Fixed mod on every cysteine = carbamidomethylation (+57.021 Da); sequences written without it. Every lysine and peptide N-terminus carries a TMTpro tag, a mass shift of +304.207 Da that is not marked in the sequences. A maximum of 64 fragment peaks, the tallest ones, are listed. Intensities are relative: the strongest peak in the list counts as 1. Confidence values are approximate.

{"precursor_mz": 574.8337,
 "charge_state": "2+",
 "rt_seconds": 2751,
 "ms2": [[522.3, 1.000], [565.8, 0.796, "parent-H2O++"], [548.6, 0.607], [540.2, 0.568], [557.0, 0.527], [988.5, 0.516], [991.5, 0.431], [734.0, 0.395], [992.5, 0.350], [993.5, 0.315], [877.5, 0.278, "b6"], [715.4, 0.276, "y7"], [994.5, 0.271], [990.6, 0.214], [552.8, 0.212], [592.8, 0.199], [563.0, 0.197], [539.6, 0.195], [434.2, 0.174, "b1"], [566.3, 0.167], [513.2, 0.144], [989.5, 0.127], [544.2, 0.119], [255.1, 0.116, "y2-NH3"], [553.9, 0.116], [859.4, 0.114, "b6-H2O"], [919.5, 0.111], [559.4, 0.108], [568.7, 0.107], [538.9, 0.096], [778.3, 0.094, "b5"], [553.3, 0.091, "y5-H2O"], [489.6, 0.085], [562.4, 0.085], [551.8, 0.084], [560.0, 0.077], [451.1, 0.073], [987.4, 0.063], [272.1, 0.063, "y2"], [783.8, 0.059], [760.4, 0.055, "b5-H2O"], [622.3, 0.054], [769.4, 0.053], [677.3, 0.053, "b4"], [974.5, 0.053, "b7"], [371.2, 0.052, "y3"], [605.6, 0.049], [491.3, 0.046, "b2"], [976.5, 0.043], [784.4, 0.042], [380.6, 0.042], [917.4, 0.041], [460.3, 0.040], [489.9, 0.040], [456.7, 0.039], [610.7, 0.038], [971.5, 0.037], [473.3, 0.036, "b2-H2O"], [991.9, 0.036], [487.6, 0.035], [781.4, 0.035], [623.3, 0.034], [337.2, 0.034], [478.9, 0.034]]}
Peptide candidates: {"EGSVTVPR": 0.99}
PTMs: only the fixed ones | Precursor mass error: +0.6 ppm | Explained intensity: 22% | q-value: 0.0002 | Species: Streptomyces formicae | Measured neutral mass: 1147.653 Da | Order not fixed by the main ion series: S3-V4

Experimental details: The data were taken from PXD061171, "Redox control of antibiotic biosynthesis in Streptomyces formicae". Organism: Streptomyces formicae. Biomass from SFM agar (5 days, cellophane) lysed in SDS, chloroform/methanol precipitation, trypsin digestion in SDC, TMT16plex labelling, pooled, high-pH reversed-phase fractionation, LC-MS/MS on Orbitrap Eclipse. The digesting enzyme was trypsin. Note that the data were acquired on Orbitrap Eclipse with CID fragmentation. Fragment tolerance: 0.5 m/z.